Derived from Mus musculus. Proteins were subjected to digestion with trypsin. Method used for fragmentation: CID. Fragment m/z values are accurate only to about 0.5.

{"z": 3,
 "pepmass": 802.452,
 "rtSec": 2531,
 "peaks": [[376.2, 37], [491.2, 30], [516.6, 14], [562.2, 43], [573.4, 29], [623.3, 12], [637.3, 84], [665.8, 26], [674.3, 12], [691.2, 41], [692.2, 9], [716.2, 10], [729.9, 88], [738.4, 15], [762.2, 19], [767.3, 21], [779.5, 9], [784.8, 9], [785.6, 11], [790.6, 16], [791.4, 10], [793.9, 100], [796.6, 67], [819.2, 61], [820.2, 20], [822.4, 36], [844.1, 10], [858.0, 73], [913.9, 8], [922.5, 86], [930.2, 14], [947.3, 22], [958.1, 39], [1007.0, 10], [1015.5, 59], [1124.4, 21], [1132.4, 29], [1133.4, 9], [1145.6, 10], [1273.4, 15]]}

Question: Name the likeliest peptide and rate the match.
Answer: (+229.16)-K(+229.16)LTAC(+57.02)LQGQQGAEADK(+229.16) (99%)

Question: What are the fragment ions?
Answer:
m/z 793.9: b10^2
m/z 729.9: b9^2
m/z 922.5: b13^2
m/z 637.3: b7^2
m/z 858.0: b12^2
m/z 796.6: precursor-18^3
m/z 819.2: y6
m/z 1015.5: b15^2
m/z 562.2: y3
m/z 691.2: y4
m/z 958.1: b14^2
m/z 376.2: y1
m/z 822.4: b11^2
m/z 491.2: y2
m/z 1132.4: y9
m/z 573.4: b6^2
m/z 665.8: b8^2
m/z 947.3: y7
m/z 767.3: y12^2
m/z 820.2: y6 13C
m/z 762.2: y5
m/z 930.2: y7-17
m/z 516.6: b5^2
m/z 1007.0: b15-17^2 or b15-18^2
m/z 1145.6: b6
m/z 784.8: b10-18^2
m/z 692.2: y4 13C
m/z 1133.4: y9 13C
m/z 913.9: b13-17^2 or b13-18^2

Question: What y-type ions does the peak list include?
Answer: y1, y2, y3, y4, y5, y6, y7, y9 and y12.